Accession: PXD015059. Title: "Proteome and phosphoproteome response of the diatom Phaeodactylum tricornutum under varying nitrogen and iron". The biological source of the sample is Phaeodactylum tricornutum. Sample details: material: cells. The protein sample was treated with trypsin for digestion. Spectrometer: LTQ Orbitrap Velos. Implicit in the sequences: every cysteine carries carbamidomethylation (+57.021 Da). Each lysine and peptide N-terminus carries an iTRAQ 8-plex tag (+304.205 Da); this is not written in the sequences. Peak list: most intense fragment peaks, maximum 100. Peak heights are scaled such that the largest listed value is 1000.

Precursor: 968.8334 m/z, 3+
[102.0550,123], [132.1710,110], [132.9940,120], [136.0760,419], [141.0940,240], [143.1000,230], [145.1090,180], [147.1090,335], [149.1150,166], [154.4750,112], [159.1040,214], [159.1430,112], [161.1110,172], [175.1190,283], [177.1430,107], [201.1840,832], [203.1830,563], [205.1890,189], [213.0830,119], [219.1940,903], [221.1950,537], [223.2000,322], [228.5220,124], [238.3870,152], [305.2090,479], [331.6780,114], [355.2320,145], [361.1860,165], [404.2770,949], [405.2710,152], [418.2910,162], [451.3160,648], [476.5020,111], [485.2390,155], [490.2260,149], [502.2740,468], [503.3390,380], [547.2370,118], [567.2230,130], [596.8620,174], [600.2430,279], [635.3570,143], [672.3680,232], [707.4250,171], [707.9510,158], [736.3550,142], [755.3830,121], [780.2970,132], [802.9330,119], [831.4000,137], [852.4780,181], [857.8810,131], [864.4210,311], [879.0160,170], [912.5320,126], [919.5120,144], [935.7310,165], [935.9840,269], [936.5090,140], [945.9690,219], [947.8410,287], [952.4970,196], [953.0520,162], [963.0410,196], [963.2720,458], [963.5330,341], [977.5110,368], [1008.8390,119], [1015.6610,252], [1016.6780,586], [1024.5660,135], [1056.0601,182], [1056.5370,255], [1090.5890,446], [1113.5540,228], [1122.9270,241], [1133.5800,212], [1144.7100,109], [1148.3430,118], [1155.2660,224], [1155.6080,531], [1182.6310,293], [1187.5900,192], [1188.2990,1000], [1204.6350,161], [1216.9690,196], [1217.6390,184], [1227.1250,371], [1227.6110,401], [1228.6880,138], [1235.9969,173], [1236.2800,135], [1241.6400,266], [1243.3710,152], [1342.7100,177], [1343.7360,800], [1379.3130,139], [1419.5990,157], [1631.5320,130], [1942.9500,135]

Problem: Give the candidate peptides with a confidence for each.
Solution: TQTFSTYADNQPGVLIQVFEGER 99%

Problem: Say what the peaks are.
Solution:
m/z 1343.7360: y(12)
m/z 1090.5890: y(9)
m/z 136.0760: immonium Y
m/z 977.5110: y(8)
m/z 864.4210: y(7)
m/z 175.1190: y(1)
m/z 672.3680: y(12)++
m/z 1133.5800: b(7)
m/z 952.4970: b(6)-H2O
m/z 1187.5900: b(8)-NH3
m/z 361.1860: y(3)
m/z 1204.6350: b(8)
m/z 490.2260: y(4)
m/z 635.3570: b(3)
m/z 736.3550: y(6)
m/z 1228.6880: y(11)-H2O
m/z 102.0550: immonium E

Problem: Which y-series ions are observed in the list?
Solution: y1, y3, y4, y6, y7, y8, y9 and y12.

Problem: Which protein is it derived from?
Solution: Protein heat shock protein Hsp70 (HSP70A, B7FQ84), residues 427 to 449.